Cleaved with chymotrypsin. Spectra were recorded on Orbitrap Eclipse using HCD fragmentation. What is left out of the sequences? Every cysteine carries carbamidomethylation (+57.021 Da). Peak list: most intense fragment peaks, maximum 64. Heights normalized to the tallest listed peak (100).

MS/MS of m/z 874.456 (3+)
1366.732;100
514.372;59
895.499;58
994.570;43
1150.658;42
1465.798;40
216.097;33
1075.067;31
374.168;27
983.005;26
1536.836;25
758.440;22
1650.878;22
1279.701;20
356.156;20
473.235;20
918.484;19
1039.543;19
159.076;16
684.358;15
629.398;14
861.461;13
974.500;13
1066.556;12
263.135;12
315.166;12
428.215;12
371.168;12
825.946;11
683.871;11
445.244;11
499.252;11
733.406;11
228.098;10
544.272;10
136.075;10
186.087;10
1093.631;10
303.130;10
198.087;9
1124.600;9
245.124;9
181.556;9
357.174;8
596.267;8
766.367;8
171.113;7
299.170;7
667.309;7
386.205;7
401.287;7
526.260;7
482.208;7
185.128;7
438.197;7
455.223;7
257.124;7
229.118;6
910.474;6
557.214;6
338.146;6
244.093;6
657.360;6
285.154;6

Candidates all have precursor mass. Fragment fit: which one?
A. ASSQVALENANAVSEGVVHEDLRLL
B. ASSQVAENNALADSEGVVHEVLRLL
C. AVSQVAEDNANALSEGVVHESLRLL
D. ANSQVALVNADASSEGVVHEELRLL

ASSQVALENANAVSEGVVHEDLRLL, choice A.

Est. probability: 99%
Explained peaks: 159.076 b2, 171.113 int. VA, 185.128 int. AL, 186.087 int. NA, 198.087 int. SQ-H2O, 216.097 int. SQ, 228.098 b3-H2O, 229.118 int. DL, 244.093 int. EN, 257.124 int. ANA, 285.154 int. NAV, 299.170 int. QVA, 303.130 int. SSQ, 315.166 int. SQV, 356.156 b4-H2O, 371.168 int. NANA, 374.168 b4, 386.205 int. SQVA, 401.287 y3, 428.215 int. ALEN, 445.244 a5, 455.223 b5-H2O, 473.235 b5, 514.372 y4, 526.260 b6-H2O, 544.272 b6, 629.398 y5, 657.360 b7, 683.871 y12^2, 733.406 y13^2, 758.440 y6, 825.946 y15^2, 861.461 y16^2, 895.499 y7, 918.484 y17^2, 974.500 y18-NH3^2, 983.005 y18^2, 994.570 y8, 1039.543 y19^2, 1066.556 y20-NH3^2, 1075.067 y20^2, 1093.631 y9, 1124.600 y21^2, 1150.658 y10, 1279.701 y11, 1366.732 y12, 1465.798 y13, 1536.836 y14, 1650.878 y15